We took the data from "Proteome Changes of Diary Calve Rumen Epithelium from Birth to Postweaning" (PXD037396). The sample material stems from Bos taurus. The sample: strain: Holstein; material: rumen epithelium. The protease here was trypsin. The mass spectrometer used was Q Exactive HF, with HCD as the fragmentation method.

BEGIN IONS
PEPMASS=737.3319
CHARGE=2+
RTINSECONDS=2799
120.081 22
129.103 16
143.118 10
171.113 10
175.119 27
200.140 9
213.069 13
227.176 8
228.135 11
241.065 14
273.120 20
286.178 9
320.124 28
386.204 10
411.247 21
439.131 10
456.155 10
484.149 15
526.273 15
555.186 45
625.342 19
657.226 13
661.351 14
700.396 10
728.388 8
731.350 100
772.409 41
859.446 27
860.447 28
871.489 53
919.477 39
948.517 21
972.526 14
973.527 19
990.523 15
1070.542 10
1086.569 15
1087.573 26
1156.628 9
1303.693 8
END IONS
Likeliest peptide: C(pyrocam)PENAFFVDHVR
Probability: 75%
Assignments: 555.186 -> b5; 772.409 -> y6; 919.477 -> y7; 175.119 -> y1; 120.081 -> imm(F); 411.247 -> y3; 625.342 -> y5; 526.273 -> y4; 484.149 -> b4; 990.523 -> y8; 241.065 -> b2; 213.069 -> a2; 456.155 -> a4